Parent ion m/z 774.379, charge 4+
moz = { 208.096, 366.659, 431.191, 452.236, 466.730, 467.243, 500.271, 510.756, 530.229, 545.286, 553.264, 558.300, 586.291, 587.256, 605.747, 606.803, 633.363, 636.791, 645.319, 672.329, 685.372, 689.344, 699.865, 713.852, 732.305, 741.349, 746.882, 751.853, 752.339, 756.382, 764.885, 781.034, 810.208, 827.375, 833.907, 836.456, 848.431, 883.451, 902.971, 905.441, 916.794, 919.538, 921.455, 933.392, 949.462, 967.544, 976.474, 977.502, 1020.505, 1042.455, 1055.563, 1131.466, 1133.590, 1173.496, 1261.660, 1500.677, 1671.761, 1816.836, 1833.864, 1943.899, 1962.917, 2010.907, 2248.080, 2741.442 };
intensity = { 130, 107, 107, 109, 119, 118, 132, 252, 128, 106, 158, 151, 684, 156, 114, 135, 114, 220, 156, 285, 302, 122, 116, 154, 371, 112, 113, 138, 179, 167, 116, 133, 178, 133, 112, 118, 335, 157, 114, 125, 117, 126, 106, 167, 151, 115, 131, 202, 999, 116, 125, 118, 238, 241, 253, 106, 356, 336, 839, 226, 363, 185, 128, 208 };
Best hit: SRDQVVYTAIQYGIDIVNQQAMSDSHR
Estimated probability: 90%
Chemical formula: C131H208N40O45S
Cleavages seen: 12 of 26
Protein: Long-chain-fatty-acid--CoA ligase ACSBG2 (Acsbg2, Q2XU92)
Taxon: Mus musculus
Assigned peaks: 366.66 y6++ | 466.73 b8-NH3++ | 510.76 b9++ | 530.23 y9++ | 558.30 b10-H2O++ | 586.29 b5+ | 587.26 y10++ | 636.79 y11++ | 685.37 b6+ | 732.31 y6+ | 827.38 y15-NH3++ | 848.43 b7+ | 902.97 b16-H2O++ | 949.46 b8+ | 1020.51 b9+ | 1042.46 y9-NH3+ | 1133.59 b10+ | 1173.50 y10+ | 1261.66 b11+ | 1500.68 y13+ | 1816.84 y16-NH3+ | 1833.86 y16+ | 1943.90 y17-H2O+

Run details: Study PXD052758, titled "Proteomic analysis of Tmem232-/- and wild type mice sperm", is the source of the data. The sample originates from Mus musculus. The sample: material: sperm from caudal epididymis; time: 8 weeks old; multiplexed genotypes: Tmem232 knockout and wild type. Peptides were generated by digestion with trypsin. Instrument of acquisition: timsTOF Pro. These are deconvoluted peaks, so an ion of higher charge, the precursor included, can appear at its 1+ m/z.